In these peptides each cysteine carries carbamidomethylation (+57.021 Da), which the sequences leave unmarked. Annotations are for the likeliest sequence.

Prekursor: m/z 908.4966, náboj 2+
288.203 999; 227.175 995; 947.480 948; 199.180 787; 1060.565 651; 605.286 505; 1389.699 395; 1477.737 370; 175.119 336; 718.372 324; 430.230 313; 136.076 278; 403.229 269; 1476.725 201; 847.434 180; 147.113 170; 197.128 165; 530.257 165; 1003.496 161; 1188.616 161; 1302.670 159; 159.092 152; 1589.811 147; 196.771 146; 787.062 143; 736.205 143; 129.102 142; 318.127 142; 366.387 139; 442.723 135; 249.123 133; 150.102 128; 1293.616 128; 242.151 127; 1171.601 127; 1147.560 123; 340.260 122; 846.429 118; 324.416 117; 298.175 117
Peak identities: y(1) at 175.12; a(2) at 199.18; b(2) at 227.18; int QL at 242.15; y(2) at 288.20; b(3) at 340.26; y(3) at 403.23; int TQLS at 430.23; y(5) at 605.29; y(6) at 718.37; y(7) at 846.43; y(8) at 947.48; y(9) at 1060.57; y(10)-NH3 at 1171.60; y(10) at 1188.62; y(11) at 1302.67; y(12) at 1389.70; y(13) at 1476.73; y(14) at 1589.81
Best match: LLLSSNQLTQLSDDIR [confident]
Modifications: none | Formula: C77H134N22O28 | Calculated mass: 1814.9738 Da | Error: +2.7 ppm | Explained intensity: 69% | Bond coverage: 13 of 15 | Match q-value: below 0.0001 | From protein: Leucine-rich repeat protein SHOC-2 (lrrc40, A0A8P4G149) | Residues: 85-100 | Neutral mass: 1814.979 Da

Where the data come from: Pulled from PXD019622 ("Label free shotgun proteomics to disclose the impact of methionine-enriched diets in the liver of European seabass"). Taxonomy: Dicentrarchus labrax. Experimental condition: material: liver; time: 85 days of feeding. The peptides result from digestion with trypsin. The instrument in this experiment was Q Exactive.